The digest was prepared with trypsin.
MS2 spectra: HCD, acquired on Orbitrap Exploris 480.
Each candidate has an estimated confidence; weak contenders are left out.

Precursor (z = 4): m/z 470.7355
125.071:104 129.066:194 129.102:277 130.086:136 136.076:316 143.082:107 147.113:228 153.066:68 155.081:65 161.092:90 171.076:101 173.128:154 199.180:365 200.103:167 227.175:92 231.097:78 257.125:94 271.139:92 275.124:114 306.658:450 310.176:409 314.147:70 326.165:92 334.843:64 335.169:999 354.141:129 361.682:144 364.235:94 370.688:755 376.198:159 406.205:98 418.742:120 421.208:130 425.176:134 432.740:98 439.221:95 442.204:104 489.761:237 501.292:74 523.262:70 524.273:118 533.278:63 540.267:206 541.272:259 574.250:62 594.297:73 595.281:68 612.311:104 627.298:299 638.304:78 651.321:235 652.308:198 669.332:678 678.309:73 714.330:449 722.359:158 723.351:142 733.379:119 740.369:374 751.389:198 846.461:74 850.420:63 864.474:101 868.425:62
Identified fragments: 147.113 = y1 +K | 310.176 = y2 +Y | 439.221 = y3 +E | 540.267 = y4 +T | 627.298 = y5 +S | 714.330 = y6 +S | 227.175 = b2 +LI | 364.235 = b3 +H | 501.292 = b4 +H | 751.389 = b6 +YS | 376.198 = b6²⁺ | 864.474 = b7 +L | 432.740 = b7²⁺ | 489.761 = b8²⁺ +N | 533.278 = b9²⁺ +S | 129.102 = y1-H2O | 130.086 = y1-NH3 | 421.208 = y3-H2O | 733.379 = b6-H2O | 846.461 = b7-H2O | 524.273 = b9-H2O²⁺ | 199.180 = a2 | 136.076 = Y immonium
Possible peptides:
  LIHHYSLNSTSSTEYK, high
Error: +0.9 ppm | Bonds covered: 13 of 15 | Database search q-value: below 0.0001 | Order not shown by the fragments: Y5-S6